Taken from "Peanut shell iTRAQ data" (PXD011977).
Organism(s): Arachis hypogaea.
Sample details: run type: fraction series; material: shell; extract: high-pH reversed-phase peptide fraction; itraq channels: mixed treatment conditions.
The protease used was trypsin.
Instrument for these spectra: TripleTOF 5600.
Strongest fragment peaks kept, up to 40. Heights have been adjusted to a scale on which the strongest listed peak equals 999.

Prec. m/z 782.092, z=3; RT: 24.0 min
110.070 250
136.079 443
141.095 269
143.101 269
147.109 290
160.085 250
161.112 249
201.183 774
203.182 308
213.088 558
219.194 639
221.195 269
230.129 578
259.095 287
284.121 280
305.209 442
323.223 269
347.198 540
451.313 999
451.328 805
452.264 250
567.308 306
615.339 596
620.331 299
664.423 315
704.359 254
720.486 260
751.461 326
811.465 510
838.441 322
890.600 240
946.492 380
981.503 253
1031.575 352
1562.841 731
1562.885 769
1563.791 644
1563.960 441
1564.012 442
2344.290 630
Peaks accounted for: y1 +K(itraq8) (451.313) | y3 +NV (664.423) | y4 +S (751.461) | b2 +(itraq8)-FY (615.339) | b4 +PV (811.465) | imm(Y) (136.079) | tag ion (305.209)
Interpretation: (itraq8)-FYPVTSPDAPDVSNVK(itraq8)
Confidence: highly likely
Chemical formula: C93[13C]14H166N24[15N]2O32
Calculated monoisotopic mass: 2343.2572 Da
Intensity explained: 21%
From protein: Protein HEAT INTOLERANT 4-like (Ahy_B03g063484, A0A444ZXA3)
Location: 301-316
Stretches of unproven order: F1-Y2, P3-V4, T5-V12, N14-V15